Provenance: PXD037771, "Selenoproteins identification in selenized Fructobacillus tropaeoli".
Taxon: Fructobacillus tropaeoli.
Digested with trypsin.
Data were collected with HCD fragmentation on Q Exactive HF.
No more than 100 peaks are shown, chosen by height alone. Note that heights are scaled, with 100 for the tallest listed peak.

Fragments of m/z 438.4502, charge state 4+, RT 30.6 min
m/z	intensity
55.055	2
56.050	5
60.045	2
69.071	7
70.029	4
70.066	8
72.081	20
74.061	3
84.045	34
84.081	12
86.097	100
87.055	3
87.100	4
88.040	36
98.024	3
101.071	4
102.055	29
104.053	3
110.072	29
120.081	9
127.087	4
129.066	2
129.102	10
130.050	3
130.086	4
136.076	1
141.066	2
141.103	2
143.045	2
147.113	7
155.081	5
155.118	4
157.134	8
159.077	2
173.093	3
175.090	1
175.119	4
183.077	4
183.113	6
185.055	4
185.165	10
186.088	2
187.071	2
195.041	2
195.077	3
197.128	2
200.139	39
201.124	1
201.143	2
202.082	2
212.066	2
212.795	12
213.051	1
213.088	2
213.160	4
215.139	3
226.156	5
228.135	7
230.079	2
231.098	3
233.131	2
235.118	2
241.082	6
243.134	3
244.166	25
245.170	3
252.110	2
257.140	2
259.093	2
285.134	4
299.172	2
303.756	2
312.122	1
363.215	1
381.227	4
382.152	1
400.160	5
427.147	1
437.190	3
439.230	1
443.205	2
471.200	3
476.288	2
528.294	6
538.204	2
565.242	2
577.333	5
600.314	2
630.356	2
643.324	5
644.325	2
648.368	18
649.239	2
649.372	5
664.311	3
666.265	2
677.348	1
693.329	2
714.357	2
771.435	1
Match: DNNHGQIEEADFHPK
Probability correct: 99%
PTMs: none; Formula: C74H107N23O27; Bond coverage: 9 of 14; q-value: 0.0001; Species: Fructobacillus tropaeoli; Stretches of unproven order: D1-N2, N3-G5, I7-E9
Fragment matches: 70.066 P immonium; 74.061 y1²⁺; 84.045 E-H2O immonium; 84.081 K-NH3 immonium; 86.097 L/I immonium; 87.055 N immonium; 87.100 L/I immonium+i; 88.040 a1; 101.071 Q immonium; 102.055 E immonium; 110.072 H immonium; 120.081 F immonium; 129.102 y1-H2O; 130.086 y1-NH3; 147.113 y1; 159.077 int. AD-CO; 186.088 int. GQ; 187.071 int. AD; 202.082 a2; 212.066 b2-H2O; 213.051 b2-NH3; 215.139 int. IE-CO; 226.156 y2-H2O; 230.079 b2; 231.098 int. EE-CO; 235.118 int. HP; 241.082 int. EE-H2O; 243.134 int. IE; 244.166 y2; 245.170 y2+i; 252.110 int. NH; 257.140 int. FH-CO; 259.093 int. EE; 285.134 int. FH; 299.172 int. GQI; 363.215 y3-H2O; 381.227 y3; 437.190 int. NHGQ; 471.200 int. ADFH; 528.294 y4; 538.204 b5; 643.324 y5; 644.325 y5+i; 649.239 b6-NH3; 666.265 b6; 714.357 y6